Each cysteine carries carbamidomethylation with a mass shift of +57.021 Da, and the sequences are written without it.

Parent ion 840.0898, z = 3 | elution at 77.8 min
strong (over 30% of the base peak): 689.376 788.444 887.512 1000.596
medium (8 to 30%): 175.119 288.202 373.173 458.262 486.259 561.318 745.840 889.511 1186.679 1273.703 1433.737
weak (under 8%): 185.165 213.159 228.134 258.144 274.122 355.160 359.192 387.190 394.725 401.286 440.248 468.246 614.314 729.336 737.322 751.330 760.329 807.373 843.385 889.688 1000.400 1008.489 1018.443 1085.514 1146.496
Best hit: VGTDIQDNK[GG]CSWLVVQCLLR (confidence 99%)
Modified residues: a diglycine remnant of ubiquitin on K9 | Monoisotopic mass: 2517.2468 Da | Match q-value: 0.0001 | Protein: Farnesyl pyrophosphate synthase (Fdps, Q920E5) | Taxon: Mus musculus | Residues whose order the peaks leave open: V1-T3
Identified fragments: 175.119 [y1]; 288.202 [y2]; 401.286 [y3]; 561.318 [y4]; 689.376 [y5]; 788.444 [y6]; 394.725 [y6(2+)]; 887.512 [y7]; 1000.596 [y8]; 1186.679 [y9]; 1273.703 [y10]; 1433.737 [y11]; 258.144 [b3]; 373.173 [b4]; 486.259 [b5]; 614.314 [b6]; 729.336 [b7]; 843.385 [b8]; 1085.514 [b9]; 1008.489 [y15-NH3(2+)]; 355.160 [b4-H2O]; 468.246 [b5-H2O]; 751.330 [b12-NH3(2+)]; 807.373 [b13-H2O(2+)]; 458.262 [a5]; 185.165 [internal LV-CO]; 213.159 [internal LV]; 228.134 [internal VQ]; 274.122 [internal CL]; 387.190 [internal GTDI]

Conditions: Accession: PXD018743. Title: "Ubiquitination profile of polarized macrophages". Derived from Mus musculus. Conditions of this sample: material: macrophages; treatment: vehicle (PBS); extract: K-ε-GG ubiquitin remnant peptide enrichment. Proteins were digested with trypsin. Instrument = Q Exactive; fragmentation = HCD.